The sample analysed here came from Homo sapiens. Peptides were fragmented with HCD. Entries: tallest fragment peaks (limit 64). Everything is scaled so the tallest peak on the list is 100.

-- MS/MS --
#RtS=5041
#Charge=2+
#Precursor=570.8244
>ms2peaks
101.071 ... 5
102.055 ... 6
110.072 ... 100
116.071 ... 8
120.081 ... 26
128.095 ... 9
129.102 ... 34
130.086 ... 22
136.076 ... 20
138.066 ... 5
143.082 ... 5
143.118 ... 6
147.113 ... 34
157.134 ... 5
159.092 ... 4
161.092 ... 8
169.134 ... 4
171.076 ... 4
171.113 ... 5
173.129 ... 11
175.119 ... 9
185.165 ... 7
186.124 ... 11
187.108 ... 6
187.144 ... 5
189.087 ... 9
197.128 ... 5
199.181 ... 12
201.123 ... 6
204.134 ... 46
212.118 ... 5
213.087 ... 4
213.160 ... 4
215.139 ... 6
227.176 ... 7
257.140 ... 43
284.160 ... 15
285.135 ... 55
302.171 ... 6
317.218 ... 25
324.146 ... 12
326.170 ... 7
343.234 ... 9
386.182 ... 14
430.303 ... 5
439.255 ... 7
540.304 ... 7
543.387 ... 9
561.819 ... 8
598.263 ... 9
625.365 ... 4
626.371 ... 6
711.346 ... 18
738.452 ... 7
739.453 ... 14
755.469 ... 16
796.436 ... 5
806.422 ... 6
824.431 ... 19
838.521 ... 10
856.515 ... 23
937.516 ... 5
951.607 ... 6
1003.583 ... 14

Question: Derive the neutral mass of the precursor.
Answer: 1139.634 Da, found by subtracting 1.00728 from the m/z and multiplying the difference by 2.

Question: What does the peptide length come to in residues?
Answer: 10 residues.

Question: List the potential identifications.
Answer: HFTPDLLLGK 99%

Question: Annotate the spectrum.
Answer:
110.072: H immonium
120.081: F immonium
129.102: y1-H2O
130.086: y1-NH3
143.118: LG-CO internal
147.113: y1
171.113: LG internal
186.124: y2-H2O
187.108: y2-NH3
199.181: LL-CO internal
204.134: y2
213.087: PD internal
227.176: LL internal
257.140: a2
285.135: b2
317.218: y3
326.170: PDL internal
386.182: b3
430.303: y4
439.255: PDLL internal
543.387: y5
561.819: precursor-H2O 2+
598.263: b5
711.346: b6
755.469: y7
796.436: a7
806.422: b7-H2O
824.431: b7
856.515: y8
937.516: b8
1003.583: y9

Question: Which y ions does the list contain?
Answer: y1, y2, y3, y4, y5, y7, y8 and y9.

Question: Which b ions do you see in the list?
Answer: b2, b3, b5, b6, b7 and b8.